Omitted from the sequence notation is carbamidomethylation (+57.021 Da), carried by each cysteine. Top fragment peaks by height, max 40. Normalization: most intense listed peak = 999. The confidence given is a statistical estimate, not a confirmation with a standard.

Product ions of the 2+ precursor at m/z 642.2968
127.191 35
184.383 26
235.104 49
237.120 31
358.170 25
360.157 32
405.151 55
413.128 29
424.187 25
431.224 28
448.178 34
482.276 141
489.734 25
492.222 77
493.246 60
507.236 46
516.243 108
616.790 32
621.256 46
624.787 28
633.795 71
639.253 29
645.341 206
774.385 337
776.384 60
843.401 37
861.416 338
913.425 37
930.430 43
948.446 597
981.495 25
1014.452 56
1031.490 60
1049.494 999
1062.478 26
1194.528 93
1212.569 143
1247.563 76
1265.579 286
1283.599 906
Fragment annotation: 482.276 is y4 | 645.341 is y5 | 774.385 is y6 | 861.416 is y7 | 948.446 is y8 | 1049.494 is y9 | 1212.569 is y10 | 235.104 is b2 | 639.253 is b6 | 843.401 is y7-H2O | 930.430 is y8-H2O | 1031.490 is y9-H2O | 516.243 is y9-H2O++ | 1194.528 is y10-H2O | 621.256 is b6-H2O | 633.795 is parent-NH3++ | 1283.599 is parent
Peptide candidates:
1. AYTSSEYVHAR | 0.99
Elemental formula: C56H82N16O19 | Error: -11.8 ppm | Explained intensity: 78% | Bond coverage: 7 of 10 | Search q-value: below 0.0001 | From protein: Breast carcinoma amplified sequence 2 (PDIGIT_LOCUS15730, A0A9W4UWK5) | Protein positions: 116-126

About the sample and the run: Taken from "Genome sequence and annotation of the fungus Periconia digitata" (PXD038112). The sample was obtained from Periconia digitata. Recorded for this sample: strain: Y3 (CNCM I-4278); material: mycelium. enzyme=trypsin. Spectra from timsTOF Pro.